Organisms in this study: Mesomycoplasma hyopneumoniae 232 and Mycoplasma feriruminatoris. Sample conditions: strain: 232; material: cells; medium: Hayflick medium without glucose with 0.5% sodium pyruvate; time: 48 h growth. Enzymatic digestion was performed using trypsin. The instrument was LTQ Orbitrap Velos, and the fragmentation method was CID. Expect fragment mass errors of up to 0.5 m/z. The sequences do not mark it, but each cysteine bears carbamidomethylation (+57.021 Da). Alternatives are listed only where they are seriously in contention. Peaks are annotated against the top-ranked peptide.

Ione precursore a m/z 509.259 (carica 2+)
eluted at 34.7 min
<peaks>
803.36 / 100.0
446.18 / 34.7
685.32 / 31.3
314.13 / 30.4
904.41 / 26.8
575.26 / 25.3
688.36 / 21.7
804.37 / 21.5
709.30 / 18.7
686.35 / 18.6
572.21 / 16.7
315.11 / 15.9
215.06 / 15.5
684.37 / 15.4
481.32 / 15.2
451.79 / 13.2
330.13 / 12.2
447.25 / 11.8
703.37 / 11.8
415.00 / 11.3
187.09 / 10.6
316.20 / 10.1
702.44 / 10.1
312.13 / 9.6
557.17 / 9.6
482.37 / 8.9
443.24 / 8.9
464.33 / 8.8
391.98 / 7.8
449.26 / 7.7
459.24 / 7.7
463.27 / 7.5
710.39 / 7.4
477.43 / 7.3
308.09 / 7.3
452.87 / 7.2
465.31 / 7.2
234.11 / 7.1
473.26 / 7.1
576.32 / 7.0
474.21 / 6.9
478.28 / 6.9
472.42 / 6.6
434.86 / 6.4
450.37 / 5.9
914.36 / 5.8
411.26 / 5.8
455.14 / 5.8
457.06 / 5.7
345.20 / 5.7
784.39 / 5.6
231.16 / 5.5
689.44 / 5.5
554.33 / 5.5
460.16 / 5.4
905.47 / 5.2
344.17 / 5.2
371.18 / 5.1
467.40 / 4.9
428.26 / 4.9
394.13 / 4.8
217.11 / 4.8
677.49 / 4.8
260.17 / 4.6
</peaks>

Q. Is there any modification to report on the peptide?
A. Nope.

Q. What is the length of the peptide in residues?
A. Its length is 9 residues.

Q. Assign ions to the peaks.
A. y2 (234.11), y4 (446.18), y5 (575.26), y6 (688.36), y7 (803.36), y8 (904.41), b2 (215.06), b3 (330.13), b4 (443.24), b5 (572.21), b7 (784.39), y2-NH3 (217.11), y4-H2O (428.26), b3-H2O (312.13), b5-H2O (554.33), a2 (187.09), y4 isotope (447.25), y5 isotope (576.32), y6 isotope (689.44), y7 isotope (804.37), y8 isotope (905.47)

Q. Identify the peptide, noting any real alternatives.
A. ITDLEPDSK [0.99]

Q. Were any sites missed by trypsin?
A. Zero.